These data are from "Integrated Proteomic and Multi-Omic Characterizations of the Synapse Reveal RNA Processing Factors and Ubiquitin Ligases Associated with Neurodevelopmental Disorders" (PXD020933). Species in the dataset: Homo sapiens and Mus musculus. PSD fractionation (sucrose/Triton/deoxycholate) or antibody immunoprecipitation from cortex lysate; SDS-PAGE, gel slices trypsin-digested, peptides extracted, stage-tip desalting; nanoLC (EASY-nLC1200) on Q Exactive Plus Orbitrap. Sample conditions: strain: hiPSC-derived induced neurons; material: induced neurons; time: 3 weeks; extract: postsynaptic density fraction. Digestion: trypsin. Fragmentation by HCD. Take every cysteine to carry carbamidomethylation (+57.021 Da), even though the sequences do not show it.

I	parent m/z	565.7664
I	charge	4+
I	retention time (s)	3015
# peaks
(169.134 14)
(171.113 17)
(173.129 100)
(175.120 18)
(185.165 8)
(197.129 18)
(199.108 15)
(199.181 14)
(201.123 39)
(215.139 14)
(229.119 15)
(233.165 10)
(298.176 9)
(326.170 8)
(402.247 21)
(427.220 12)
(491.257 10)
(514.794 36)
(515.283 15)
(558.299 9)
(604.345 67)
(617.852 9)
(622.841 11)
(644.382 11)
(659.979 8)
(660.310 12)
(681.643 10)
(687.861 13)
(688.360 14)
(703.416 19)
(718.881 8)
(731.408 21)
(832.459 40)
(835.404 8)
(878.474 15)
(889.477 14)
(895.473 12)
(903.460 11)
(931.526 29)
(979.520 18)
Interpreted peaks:
y1 +R	175.120
y3 +LN	402.247
y6 +SEI	731.408
y7 +F	878.474
y8 +T	979.520
y10^2 +HK	622.841
y13^2 +M(+15.99)YD	835.404
b2 +SL	201.123
a2	173.129
Interpretation: SLETCM(+15.99)YDHKTFSEILNR
Est. probability: 99%
Modifications: oxidation on M6
Theoretical neutral mass: 2259.0300 Da
Error: +2.9 ppm
Matched intensity: 33%
Backbone bonds with an ion: 8 of 17
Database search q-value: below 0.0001
Order not shown by the fragments: S1-L2, E3-C5, M6-D8, H9-K10, S13-I15, L16-N17